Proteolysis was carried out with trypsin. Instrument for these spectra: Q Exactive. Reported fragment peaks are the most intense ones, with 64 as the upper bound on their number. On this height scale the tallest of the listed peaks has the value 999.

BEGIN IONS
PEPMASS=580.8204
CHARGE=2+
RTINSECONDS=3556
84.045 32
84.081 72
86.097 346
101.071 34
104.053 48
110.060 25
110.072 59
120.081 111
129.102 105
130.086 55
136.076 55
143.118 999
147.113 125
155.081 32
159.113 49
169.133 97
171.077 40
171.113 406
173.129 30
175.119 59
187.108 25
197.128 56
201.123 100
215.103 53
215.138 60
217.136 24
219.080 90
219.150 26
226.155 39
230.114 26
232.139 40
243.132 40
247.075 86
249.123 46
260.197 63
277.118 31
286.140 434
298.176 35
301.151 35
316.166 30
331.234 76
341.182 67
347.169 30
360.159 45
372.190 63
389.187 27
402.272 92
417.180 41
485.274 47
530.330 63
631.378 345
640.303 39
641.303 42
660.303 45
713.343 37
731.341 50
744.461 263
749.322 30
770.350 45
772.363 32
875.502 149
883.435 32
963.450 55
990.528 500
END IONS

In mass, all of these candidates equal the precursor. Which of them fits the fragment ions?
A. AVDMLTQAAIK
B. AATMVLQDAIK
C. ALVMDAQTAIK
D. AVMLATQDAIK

AVDMLTQAAIK, candidate A.

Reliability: 99%
Ion assignments:
| m/z | ion |
|---|---|
| 143.118 | a2 |
| 990.528 | y9 |
| 286.140 | b3 |
| 171.113 | b2 |
| 86.097 | immonium L/I |
| 631.378 | y6 |
| 744.461 | y7 |
| 875.502 | y8 |
| 147.113 | y1 |
| 129.102 | y1-H2O |
| 402.272 | y4 |
| 219.080 | internal DM-CO |
| 247.075 | internal DM |
| 331.234 | y3 |
| 84.081 | immonium K-NH3 |
| 260.197 | y2 |
| 372.190 | internal TQAA |
| 530.330 | y5 |
| 215.138 | internal LT |
| 197.128 | internal LT-H2O |
| 130.086 | y1-NH3 |
| 215.103 | internal VD |
| 104.053 | immonium M |
| 360.159 | internal DML |
| 417.180 | b4 |
| 301.151 | internal TQA |
| 101.071 | immonium Q |
| 84.045 | immonium Q-NH3 |
| 883.435 | b9-H2O |
| 389.187 | a4 |
| 230.114 | internal TQ |
| 187.108 | internal VD-CO |